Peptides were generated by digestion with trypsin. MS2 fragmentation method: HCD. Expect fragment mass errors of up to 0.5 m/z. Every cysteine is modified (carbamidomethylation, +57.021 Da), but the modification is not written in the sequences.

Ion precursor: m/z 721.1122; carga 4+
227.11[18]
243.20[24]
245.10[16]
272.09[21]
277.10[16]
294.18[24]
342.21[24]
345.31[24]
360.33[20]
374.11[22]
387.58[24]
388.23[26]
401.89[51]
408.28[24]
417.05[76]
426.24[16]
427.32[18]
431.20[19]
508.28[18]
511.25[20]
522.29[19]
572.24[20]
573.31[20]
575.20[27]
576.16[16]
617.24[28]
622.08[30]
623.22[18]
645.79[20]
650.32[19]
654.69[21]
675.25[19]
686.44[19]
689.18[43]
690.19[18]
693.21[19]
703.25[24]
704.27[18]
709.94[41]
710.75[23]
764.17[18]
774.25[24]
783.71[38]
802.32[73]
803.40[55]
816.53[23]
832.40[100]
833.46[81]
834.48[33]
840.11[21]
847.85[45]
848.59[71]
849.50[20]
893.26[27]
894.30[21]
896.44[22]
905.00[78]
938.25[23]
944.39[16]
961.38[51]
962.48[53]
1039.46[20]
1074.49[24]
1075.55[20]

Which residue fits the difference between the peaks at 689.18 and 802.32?
With a residue mass of 113.08, leucine or isoleucine (L/I) matches the gap of 113.14.

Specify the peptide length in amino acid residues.
Length: 25 residues.

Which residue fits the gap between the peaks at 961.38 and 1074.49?
They sit 113.11 apart, and that matches leucine or isoleucine (L/I) (residue mass 113.08).

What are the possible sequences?
SHHNVGGLPEDM(ox)QFELIEPLNTLFK
Posterior probability: 99%

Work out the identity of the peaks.
m/z 294.18: y2
m/z 508.28: y4
m/z 622.08: y5
m/z 832.40: y7
m/z 961.38: y8
m/z 1074.49: y9
m/z 575.20: b5
m/z 689.18: b7
m/z 345.31: b7++
m/z 802.32: b8
m/z 401.89: b8++
m/z 572.24: b11++
m/z 645.79: b12++
m/z 709.94: b13++
m/z 783.71: b14++
m/z 847.85: b15++
m/z 277.10: y2-NH3
m/z 944.39: y8-NH3
m/z 774.25: a8 or b14-H2O++
m/z 690.19: b7 iso1
m/z 1075.55: y9 iso1

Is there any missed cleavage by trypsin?
It has none.

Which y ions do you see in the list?
y2, y4, y5, y7, y8 and y9.

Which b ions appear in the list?
b5, b7, b8, b11, b12, b13, b14 and b15.

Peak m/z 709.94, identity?
The ion observed at m/z 709.94 is b13++. It represents the first 13 residues (SHHNVGGLPEDMQ), charge 2+.